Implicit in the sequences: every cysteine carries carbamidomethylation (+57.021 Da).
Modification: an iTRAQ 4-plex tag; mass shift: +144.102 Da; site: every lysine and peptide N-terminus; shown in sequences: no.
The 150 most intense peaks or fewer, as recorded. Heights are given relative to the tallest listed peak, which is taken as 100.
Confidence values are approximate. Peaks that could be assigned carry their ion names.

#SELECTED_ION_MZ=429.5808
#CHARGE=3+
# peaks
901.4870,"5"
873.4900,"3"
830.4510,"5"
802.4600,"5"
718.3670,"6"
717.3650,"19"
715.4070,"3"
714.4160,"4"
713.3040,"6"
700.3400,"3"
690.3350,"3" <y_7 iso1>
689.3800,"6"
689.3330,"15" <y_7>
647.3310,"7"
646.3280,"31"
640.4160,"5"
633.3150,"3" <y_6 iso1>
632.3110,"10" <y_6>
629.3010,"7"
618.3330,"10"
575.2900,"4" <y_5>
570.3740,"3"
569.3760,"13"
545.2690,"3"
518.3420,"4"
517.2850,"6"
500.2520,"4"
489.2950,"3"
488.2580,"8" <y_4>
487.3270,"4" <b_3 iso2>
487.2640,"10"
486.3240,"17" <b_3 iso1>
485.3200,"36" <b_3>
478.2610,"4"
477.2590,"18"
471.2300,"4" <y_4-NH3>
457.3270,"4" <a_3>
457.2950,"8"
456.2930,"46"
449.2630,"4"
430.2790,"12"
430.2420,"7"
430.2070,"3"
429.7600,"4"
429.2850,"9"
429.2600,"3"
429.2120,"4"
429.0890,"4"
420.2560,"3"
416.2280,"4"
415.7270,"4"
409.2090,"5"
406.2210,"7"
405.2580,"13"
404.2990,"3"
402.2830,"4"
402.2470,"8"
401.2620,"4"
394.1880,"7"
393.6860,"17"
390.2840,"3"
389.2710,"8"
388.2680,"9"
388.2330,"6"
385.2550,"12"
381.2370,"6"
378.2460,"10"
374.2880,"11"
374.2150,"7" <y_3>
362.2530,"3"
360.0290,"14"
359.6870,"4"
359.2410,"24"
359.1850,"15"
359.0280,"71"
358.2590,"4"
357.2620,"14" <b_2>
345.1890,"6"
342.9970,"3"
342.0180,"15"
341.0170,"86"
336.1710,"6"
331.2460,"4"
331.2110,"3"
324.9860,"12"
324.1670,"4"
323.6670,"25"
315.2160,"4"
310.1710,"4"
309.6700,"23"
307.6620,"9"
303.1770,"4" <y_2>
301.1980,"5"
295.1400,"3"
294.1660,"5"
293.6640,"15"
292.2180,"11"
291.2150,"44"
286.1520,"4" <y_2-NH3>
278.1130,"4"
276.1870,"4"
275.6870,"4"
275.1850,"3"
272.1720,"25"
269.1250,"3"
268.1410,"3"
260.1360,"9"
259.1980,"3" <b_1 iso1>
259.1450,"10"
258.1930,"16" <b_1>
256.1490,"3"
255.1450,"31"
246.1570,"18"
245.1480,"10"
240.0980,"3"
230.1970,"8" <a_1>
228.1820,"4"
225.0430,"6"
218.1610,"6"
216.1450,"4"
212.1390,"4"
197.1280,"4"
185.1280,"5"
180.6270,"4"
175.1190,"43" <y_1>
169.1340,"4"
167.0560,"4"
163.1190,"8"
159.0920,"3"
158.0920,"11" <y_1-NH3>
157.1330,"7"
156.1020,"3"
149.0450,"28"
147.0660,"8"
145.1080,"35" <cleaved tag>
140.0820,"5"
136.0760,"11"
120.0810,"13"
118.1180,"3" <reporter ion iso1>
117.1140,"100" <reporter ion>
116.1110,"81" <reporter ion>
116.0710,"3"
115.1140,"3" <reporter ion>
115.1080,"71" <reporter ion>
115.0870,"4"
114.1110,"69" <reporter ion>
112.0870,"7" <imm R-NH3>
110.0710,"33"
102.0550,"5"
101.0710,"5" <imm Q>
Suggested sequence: IVQIGGSNAQR (99%)
Formula: C51[13C]3H95N18[15N]O17
Calculated monoisotopic mass: 1285.7224 Da
Error: -1.4 ppm
Share of listed intensity explained: 34%
Bonds covered: 10 of 10
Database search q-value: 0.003
Taxon: Mus musculus
Measured neutral mass: 1285.721 Da

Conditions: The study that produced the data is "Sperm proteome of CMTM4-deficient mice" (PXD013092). Sampled organism(s): Mus musculus. Conditions of this sample: material: sperm; itraq mix: Cmtm4 knockout and wild type. Proteins were proteolysed with trypsin. Instrument = Q Exactive.